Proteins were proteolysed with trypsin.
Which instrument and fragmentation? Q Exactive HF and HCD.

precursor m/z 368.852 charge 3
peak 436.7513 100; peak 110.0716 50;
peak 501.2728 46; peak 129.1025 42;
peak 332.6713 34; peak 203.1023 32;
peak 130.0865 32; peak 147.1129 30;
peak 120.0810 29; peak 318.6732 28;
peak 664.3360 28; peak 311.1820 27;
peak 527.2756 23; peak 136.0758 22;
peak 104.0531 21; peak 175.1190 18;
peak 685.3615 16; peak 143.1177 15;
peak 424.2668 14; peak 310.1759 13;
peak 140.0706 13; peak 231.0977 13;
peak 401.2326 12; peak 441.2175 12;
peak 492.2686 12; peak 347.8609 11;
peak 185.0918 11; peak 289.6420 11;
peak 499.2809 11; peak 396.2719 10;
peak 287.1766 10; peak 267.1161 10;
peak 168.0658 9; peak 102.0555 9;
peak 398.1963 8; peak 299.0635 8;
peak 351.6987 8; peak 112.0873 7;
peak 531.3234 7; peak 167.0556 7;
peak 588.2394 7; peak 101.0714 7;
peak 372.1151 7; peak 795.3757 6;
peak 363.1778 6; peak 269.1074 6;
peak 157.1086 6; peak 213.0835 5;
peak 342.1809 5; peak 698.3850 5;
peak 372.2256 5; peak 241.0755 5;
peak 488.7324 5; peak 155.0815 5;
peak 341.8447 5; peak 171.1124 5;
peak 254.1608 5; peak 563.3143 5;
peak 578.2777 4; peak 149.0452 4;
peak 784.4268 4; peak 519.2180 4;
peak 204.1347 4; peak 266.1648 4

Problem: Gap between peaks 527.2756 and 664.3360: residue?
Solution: The separation is 137.0604, consistent with histidine (H) at residue mass 137.0589.

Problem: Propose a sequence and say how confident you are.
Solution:
  RPGLCHMYK (99%)

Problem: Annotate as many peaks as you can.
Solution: imm. M 104.0531, imm. H 110.0716, imm. R-NH3 112.0873, y(1)-H2O 129.1025, y(1)-NH3 130.0865, imm. Y 136.0758, y(1) 147.1129, b(2) 254.1608, y(4) 2+ 289.6420, y(2) 310.1759, b(3) 311.1820, b(6) 2+ 332.6713, precursor-NH3 3+ 363.1778, internal CHM 372.1151, a(4) 396.2719, b(4) 424.2668, y(3) 441.2175, a(5) 499.2809, b(5) 527.2756, y(4) 578.2777, b(6) 664.3360, b(7) 795.3757